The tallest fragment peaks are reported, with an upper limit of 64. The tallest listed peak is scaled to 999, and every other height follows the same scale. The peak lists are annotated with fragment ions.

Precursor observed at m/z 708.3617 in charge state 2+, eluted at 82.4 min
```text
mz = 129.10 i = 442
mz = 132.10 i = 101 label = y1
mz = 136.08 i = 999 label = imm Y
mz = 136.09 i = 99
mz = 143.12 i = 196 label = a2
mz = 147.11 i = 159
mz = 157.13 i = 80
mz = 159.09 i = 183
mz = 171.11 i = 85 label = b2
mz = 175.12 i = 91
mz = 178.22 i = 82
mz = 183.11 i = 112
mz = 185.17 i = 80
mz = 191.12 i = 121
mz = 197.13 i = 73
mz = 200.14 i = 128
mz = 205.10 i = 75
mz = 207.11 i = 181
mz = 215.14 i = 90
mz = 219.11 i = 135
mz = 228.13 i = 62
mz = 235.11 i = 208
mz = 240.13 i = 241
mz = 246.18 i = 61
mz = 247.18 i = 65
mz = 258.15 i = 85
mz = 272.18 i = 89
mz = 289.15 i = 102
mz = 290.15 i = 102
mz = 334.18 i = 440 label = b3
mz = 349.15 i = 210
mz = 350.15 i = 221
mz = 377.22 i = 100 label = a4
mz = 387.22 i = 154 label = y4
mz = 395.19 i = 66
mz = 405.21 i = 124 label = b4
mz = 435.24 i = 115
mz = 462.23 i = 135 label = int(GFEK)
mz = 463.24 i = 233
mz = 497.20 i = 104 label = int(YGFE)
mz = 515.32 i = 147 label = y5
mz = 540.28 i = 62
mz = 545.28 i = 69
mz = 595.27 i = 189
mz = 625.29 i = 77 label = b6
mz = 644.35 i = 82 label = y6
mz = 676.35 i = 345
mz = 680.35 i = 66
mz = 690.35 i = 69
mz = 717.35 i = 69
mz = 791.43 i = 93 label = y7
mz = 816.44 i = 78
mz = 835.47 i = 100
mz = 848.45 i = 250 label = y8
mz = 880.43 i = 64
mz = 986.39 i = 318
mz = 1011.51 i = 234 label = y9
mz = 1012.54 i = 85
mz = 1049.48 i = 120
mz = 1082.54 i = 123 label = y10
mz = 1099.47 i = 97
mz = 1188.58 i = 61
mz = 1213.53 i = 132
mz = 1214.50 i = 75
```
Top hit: GIYAYGFEKPSAI
Chance of being right: 0.99
PTMs: none | Elemental formula: C68H98N14O19 | Bond coverage: 9 of 12 | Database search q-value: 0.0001 | Cleavage: one end was not made by the enzyme

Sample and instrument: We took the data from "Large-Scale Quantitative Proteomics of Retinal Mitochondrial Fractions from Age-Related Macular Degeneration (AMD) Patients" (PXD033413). Sample: Homo sapiens. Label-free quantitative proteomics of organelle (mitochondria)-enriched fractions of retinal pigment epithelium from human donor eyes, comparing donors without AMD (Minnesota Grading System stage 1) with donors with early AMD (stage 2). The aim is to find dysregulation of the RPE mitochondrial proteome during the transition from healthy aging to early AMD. Digestion of the proteins employed trypsin. Instrument | Orbitrap Fusion Lumos.